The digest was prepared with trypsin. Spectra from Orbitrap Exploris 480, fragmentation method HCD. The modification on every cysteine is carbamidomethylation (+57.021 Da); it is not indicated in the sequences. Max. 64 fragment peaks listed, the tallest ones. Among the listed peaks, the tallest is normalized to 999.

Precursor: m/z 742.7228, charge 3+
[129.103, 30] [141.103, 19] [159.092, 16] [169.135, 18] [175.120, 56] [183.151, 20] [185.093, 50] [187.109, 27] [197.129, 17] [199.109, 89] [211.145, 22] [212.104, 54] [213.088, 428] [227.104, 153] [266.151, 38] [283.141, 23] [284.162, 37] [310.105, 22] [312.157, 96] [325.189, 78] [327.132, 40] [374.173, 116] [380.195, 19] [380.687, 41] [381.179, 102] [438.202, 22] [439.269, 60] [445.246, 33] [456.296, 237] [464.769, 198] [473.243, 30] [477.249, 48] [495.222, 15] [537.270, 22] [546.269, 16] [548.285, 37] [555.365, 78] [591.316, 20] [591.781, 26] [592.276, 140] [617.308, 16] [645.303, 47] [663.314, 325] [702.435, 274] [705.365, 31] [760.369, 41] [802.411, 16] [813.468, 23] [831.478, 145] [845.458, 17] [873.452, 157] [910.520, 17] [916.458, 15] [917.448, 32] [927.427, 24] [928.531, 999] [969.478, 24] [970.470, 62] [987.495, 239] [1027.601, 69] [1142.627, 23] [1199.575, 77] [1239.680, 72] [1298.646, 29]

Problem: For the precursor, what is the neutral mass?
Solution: 2225.147 Da, where the mass equals 3 times (m/z − 1.00728).

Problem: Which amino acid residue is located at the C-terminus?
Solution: Arginine, R.

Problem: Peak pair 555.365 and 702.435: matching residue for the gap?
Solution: A difference of 147.070 is observed; it matches phenylalanine (F), residue mass 147.068.

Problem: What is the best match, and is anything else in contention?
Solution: {"APGGPPADPLNPDVPEFVPLAR": 0.95}

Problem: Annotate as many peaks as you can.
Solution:
141.103 a2
169.135 VP-CO internal
175.120 y1
183.151 PL-CO internal
185.093 DP-CO internal
197.129 VP internal
199.109 PE-CO internal
211.145 PL internal
212.104 NP internal
213.088 DP internal
227.104 PE internal
266.151 PPA internal
283.141 b4
312.157 PDV internal
325.189 PLN internal
327.132 NPD internal
374.173 PEF internal
380.195 b5
381.179 PPAD internal
439.269 y4-NH3
456.296 y4
464.769 y8^2
473.243 VPEF internal
477.249 b6
537.270 PLNPD internal
548.285 b7
555.365 y5
591.316 PPADPL internal
645.303 b8-H2O
663.314 b8
702.435 y6
760.369 b9
813.468 y7-H2O
831.478 y7
845.458 a10
873.452 b10
910.520 y8-H2O
928.531 y8
969.478 b11-H2O
970.470 b11-NH3
987.495 b11
1027.601 y9
1142.627 y10
1199.575 b13
1239.680 y11
1298.646 b14

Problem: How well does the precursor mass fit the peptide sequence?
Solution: Theory gives m/z 742.7233; the error is then -0.7 ppm.

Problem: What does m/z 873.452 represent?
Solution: m/z 873.452 is labelled b10, which refers to the first 10 residues (APGGPPADPL), charge 1+.

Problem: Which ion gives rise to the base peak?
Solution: m/z 928.531 corresponds to y8, i.e. the last 8 residues (PEFVPLAR), charge 1+.

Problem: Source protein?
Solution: La-related protein 1-like (LOC113508673, A0A7E5X2W4), residues 721 to 742.